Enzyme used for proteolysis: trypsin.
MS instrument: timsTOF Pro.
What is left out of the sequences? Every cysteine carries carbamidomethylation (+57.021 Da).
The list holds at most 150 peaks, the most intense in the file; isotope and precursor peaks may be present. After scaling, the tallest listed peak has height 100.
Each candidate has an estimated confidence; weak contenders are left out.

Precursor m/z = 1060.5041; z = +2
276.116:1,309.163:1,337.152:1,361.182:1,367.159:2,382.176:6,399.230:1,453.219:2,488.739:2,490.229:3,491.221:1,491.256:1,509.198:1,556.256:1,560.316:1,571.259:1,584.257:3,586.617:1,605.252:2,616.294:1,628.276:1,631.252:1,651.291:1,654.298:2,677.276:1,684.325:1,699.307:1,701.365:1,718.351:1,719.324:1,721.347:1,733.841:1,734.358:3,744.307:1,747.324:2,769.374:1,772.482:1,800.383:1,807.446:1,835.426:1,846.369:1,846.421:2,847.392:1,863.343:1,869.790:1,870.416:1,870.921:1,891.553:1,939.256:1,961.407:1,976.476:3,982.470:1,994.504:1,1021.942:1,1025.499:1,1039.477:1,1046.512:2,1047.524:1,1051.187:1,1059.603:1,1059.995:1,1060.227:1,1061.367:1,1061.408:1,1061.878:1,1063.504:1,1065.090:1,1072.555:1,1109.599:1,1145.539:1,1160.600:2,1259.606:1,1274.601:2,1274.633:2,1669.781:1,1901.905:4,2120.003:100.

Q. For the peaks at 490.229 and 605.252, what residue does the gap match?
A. The peaks are 115.023 apart, matching aspartate (D) with residue mass 115.027.

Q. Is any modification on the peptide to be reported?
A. Modifications to report: none.

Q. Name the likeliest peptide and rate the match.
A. AFYAMYVDLAELKDEGER
P(correct): 99%
Other contenders: none

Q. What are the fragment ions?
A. 361.182 = y3, 382.176 = b3, 453.219 = b4, 490.229 = y4, 584.257 = b5, 605.252 = y5, 719.324 = a6, 747.324 = b6, 846.421 = y7, 961.407 = b8, 1046.512 = y9, 1047.524 = y9 M+1, 1145.539 = b10, 1274.601 = b11, 1274.633 = y11, 1901.905 = y16, 2120.003 = parent

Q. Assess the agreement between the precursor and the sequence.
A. Expected m/z 1060.5039; deviation +0.2 ppm.

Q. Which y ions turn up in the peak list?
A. y3, y4, y5, y7, y9, y11 and y16.

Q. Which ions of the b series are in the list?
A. b3, b4, b5, b6, b8, b10 and b11.